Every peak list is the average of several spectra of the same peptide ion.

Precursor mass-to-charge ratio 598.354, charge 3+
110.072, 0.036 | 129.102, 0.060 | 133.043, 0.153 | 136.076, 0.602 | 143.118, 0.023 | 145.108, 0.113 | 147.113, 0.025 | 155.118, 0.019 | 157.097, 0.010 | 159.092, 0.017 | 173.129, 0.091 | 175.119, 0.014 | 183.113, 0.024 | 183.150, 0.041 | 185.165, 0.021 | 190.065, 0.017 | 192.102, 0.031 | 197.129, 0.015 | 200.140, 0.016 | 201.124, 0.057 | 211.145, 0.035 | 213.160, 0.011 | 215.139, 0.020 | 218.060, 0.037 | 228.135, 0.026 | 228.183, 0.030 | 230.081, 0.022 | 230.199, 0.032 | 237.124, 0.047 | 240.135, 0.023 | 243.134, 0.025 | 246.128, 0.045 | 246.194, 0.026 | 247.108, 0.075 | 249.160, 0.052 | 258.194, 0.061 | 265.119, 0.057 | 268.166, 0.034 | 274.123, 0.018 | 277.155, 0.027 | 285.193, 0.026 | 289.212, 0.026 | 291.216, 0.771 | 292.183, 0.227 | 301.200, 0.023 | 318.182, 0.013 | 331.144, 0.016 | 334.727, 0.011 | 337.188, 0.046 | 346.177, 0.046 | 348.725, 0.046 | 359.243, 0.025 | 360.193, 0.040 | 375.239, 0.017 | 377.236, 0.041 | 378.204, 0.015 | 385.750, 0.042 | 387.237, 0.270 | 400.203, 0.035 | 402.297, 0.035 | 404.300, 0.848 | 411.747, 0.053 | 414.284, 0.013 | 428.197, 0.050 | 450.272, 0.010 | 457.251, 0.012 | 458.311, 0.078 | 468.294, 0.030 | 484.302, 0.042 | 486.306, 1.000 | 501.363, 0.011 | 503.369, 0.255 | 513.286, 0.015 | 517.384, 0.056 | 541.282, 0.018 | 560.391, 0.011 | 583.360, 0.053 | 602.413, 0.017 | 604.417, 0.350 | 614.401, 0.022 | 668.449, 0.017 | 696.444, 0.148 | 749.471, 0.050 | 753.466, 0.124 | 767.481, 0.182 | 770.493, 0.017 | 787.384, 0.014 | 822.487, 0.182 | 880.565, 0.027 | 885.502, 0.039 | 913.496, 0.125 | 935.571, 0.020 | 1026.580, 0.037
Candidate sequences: {"[iTRAQ4plex]-IEVPLGC[Carbamidomethyl]LYTVLK[iTRAQ4plex]": 0.99}
PTMs: an iTRAQ 4-plex tag on the N-terminus, carbamidomethylation on C7 and an iTRAQ 4-plex tag on K13
Formula: C78[13C]6H141N17[15N]2O21S
Theoretical neutral mass: 1792.0412 Da
Cleavages seen: 12 of 12
Residues the ladder does not order: none
What each peak is:
imm C(cam)	133.043
imm Y	136.076
cleaved tag	145.108
int TV-CO	173.129
int TV-H2O	183.113
int PL-CO	183.150
int VL-CO	185.165
int GC[Carbamidomethyl]-CO	190.065
int VP	197.129
int TV	201.124
int PL	211.145
int VL	213.160
int GC[Carbamidomethyl]	218.060
a1	230.199
int YT-CO	237.124
int C[Carbamidomethyl]L-CO	246.128
int YT-H2O	247.108
int LY-CO	249.160
b1	258.194
int YT	265.119
int PLG	268.166
int C[Carbamidomethyl]L	274.123
int LY	277.155
y1	291.216
int LGC[Carbamidomethyl]	331.144
a2	359.243
int LYT-H2O	360.193
y5-H2O 2+	375.239
int LYT	378.204
b2	387.237
y2	404.300
int PLGC[Carbamidomethyl]	428.197
a3	458.311
b3-H2O	468.294
b3	486.306
y3	503.369
int PLGC[Carbamidomethyl]L	541.282
b4	583.360
y4	604.417
a5	668.449
b5	696.444
y5-H2O	749.471
b6	753.466
y5	767.481
y6	880.565
a7	885.502
b7	913.496
b8	1026.580

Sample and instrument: The biological source of the sample is Plasmodium falciparum. Fragmentation was carried out by HCD.